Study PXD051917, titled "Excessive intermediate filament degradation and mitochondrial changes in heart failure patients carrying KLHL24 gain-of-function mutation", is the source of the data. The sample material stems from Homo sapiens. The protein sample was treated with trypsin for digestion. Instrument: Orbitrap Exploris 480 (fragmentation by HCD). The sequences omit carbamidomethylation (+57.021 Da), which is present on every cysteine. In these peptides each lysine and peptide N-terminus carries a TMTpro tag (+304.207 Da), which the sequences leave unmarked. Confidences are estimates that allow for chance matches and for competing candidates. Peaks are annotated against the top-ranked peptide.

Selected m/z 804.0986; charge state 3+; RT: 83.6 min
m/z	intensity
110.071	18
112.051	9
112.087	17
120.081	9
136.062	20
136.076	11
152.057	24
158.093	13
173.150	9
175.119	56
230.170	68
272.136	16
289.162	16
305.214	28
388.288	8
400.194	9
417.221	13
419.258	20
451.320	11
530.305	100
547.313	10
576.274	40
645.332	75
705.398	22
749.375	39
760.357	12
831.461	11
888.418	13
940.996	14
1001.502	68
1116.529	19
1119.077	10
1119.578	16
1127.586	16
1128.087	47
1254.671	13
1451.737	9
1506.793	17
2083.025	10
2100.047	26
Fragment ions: y1 = 175.119; y2 = 289.162; y3 = 417.221; y4 = 530.305; y5 = 645.332; y6 = 760.357; y7 = 888.418; y8 = 1001.502; y9 = 1116.529; y11^2+ = 831.461; b1 = 419.258; b2 = 547.313; b4 = 749.375; b7^2+ = 705.398; b11^2+ = 940.996; y1-NH3 = 158.093; y2-NH3 = 272.136; y3-NH3 = 400.194; Imm-R-NH3 = 112.087; intact tag = 305.214
Likeliest peptide: NQSDLKDLQDDIQNR
Conf.: high
Also possible: nothing close
Modifications: only the fixed ones
Elemental formula: C88[13C]14H170N26[15N]4O36
Precursor error: -0.2 ppm
Matched intensity: 59%
Protein's organism: Homo sapiens
Precursor neutral mass: 2409.274 Da